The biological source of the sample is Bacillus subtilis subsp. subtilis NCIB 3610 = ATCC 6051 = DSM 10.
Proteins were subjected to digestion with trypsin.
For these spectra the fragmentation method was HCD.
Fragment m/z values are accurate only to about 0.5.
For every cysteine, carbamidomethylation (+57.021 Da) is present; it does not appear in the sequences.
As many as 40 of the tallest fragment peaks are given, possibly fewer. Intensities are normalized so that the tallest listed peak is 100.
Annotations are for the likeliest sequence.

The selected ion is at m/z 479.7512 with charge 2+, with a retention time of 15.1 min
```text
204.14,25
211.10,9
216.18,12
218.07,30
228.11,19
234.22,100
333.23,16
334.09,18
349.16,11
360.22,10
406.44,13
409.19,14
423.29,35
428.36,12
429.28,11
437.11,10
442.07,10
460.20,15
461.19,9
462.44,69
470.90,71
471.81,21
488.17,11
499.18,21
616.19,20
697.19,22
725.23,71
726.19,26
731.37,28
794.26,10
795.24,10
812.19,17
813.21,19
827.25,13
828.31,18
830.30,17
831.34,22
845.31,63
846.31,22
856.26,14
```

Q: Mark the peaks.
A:
b2-NH3	211.10
b2	228.11
y2	234.22
y7^2	423.29
y4	460.20
precursor-H2O^2	470.90
b4	499.18
y5	616.19
b6	725.23
b6+i	726.19
y6	731.37
b7-H2O	794.26
b7-NH3	795.24
b7	812.19
y7-NH3	828.31
y7	845.31
y7+i	846.31

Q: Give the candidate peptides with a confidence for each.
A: LNDRPESK
Chance of being right: 99%

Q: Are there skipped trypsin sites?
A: No site was missed.

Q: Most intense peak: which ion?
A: That's y2 at m/z 234.22, in other words the last 2 residues (SK), charge 1+.